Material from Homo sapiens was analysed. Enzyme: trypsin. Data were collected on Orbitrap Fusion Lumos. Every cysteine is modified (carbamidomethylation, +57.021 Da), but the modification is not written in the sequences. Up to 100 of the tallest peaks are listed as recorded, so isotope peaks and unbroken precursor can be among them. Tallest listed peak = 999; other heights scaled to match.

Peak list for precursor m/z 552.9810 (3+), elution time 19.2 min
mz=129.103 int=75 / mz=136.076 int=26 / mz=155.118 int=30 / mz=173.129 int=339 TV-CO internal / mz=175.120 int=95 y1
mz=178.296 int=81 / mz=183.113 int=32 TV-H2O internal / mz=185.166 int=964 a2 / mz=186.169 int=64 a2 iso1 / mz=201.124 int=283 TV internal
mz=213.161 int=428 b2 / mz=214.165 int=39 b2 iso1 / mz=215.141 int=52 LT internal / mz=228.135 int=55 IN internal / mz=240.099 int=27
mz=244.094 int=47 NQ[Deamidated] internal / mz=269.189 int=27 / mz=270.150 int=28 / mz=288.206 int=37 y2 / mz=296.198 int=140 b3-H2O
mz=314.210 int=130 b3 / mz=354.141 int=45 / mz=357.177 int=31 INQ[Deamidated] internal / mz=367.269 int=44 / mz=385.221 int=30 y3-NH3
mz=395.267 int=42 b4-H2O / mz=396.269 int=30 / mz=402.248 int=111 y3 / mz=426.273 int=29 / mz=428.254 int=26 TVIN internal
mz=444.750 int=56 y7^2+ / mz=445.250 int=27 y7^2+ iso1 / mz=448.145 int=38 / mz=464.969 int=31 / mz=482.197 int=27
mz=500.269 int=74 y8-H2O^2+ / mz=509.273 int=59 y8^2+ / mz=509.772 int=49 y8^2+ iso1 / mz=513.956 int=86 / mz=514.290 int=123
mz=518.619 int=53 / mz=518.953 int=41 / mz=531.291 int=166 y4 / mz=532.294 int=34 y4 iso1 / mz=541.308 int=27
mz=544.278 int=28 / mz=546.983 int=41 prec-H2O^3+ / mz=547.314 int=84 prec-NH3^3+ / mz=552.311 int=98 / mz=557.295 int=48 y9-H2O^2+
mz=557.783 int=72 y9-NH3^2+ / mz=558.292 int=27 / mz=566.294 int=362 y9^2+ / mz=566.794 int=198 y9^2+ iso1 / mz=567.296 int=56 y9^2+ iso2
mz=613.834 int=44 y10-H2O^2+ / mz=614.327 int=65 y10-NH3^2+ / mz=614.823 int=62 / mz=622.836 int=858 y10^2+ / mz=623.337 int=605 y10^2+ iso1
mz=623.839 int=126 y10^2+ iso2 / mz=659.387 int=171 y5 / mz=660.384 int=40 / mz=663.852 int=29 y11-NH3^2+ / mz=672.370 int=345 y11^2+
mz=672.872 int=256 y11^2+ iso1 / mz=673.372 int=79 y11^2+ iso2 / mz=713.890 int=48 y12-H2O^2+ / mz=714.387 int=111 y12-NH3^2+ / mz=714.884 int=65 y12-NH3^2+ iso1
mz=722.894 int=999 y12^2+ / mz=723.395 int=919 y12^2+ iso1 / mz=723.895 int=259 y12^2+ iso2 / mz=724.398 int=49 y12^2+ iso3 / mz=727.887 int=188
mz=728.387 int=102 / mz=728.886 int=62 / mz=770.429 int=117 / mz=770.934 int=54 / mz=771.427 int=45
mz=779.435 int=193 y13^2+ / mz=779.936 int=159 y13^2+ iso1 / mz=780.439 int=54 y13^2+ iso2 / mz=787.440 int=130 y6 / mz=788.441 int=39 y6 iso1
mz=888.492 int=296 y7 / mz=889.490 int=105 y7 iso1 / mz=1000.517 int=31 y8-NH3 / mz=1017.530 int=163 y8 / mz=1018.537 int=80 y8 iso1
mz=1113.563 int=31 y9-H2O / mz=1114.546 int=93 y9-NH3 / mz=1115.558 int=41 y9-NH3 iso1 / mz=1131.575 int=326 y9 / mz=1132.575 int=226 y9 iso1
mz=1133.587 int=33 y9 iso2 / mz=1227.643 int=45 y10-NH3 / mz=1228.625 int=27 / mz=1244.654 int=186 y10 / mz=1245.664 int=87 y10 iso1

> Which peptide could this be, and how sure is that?
  VLTVINQ[Deamidated]TQKENLR | near certain, 99%

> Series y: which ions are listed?
y1, y2, y3, y4, y5, y6, y7, y8, y9, y10, y11, y12 and y13.

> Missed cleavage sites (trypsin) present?
The peptide has 1, after K10.

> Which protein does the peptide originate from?
Large ribosomal subunit protein uL29 (RPL35, P42766), residues 57 to 70.

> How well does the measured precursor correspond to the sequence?
Referenced to the computed m/z of 552.9808, the error is +0.3 ppm.